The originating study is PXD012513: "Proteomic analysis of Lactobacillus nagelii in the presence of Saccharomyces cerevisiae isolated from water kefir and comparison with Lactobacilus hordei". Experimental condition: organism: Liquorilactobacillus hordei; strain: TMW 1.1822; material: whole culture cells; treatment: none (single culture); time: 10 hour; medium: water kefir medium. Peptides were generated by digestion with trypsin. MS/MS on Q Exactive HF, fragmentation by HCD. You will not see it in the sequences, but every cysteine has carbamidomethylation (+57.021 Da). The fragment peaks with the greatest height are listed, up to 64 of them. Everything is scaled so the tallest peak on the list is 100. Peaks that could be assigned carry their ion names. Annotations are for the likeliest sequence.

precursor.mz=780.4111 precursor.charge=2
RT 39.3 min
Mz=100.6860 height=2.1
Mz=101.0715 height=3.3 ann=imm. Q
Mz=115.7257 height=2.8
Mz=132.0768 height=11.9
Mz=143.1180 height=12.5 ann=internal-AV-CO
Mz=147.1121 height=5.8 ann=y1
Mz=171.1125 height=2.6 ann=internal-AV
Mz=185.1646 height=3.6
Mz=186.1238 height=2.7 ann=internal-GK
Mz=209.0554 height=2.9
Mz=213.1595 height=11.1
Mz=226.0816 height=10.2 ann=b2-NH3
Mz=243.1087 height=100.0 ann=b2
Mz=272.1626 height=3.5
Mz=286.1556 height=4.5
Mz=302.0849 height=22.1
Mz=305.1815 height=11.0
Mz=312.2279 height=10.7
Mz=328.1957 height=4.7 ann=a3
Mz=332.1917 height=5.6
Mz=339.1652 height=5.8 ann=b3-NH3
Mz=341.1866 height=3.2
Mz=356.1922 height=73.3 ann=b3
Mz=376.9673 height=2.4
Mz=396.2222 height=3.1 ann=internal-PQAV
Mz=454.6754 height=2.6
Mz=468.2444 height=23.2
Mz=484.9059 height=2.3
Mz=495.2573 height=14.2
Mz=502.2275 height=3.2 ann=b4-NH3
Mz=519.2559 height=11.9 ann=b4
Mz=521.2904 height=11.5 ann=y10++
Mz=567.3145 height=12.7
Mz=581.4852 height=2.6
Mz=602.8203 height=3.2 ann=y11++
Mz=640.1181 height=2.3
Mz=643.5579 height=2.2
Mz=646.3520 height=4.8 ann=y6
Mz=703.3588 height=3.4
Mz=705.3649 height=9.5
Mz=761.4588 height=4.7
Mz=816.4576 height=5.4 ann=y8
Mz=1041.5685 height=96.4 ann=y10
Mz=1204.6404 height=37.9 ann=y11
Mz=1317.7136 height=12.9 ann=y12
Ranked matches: {"NQIYPQAVNAEGKK": "fairly confident, 90%"}
Elemental formula: C68H110N20O22
Theoretical neutral mass: 1558.8104 Da
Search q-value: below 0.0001
From protein: Aspartate-semialdehyde dehydrogenase (asd, A0A3S6QPN3)
Location: 285-298
Taxon: Liquorilactobacillus hordei
Precursor neutral mass: 1558.808 Da